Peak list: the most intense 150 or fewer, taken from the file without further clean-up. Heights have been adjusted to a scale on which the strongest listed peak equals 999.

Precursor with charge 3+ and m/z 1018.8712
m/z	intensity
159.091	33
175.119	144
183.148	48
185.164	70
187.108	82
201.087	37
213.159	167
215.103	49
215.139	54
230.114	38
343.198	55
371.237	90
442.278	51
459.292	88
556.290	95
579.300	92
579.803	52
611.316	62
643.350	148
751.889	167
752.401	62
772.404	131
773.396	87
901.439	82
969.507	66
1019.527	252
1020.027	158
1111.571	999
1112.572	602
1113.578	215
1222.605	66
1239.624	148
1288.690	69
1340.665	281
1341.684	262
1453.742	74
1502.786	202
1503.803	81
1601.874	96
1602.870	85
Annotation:
1111.571: y10
1112.572: y10 iso1
1340.665: y12
1113.578: y10 iso2
1502.786: b15
751.889: b15^2
213.159: b2
1239.624: y11
643.350: y6
175.119: y1
772.404: y7
1601.874: b16
556.290: y10^2
579.300: b12-H2O^2
371.237: y3
1602.870: b16 iso1
901.439: y8
187.108: VD-CO internal
1453.742: y13
185.164: a2
1288.690: b13
1222.605: y11-NH3
611.316: y11-H2O^2
343.198: ITQ internal
215.139: TL internal
579.803: b12-H2O^2 iso1
442.278: y4
215.103: VD internal
230.114: TQ internal
201.087: AE internal
Shortlist:
- VLAEAIAHDGPTLVDVITQPLEESNAPVR, probability 90%
Modifications: none; Elemental formula: C134H220N36O45; Monoisotopic mass: 3053.6033 Da; Matched intensity: 80%; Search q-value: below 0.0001; Species: Ruegeria pomeroyi; Measured neutral mass: 3053.592 Da; Order not shown by the fragments: V1-L2, A3-L13, V14-D15, P20-L21, S24-N25, P27-V28

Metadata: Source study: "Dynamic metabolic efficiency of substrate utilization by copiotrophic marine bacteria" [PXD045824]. Species in the dataset: Alteromonas macleodii and Ruegeria pomeroyi DSS-3. Experimental condition: strain: DSS-3; material: cells; medium: acetate. Digest: trypsin. Run on Orbitrap Fusion.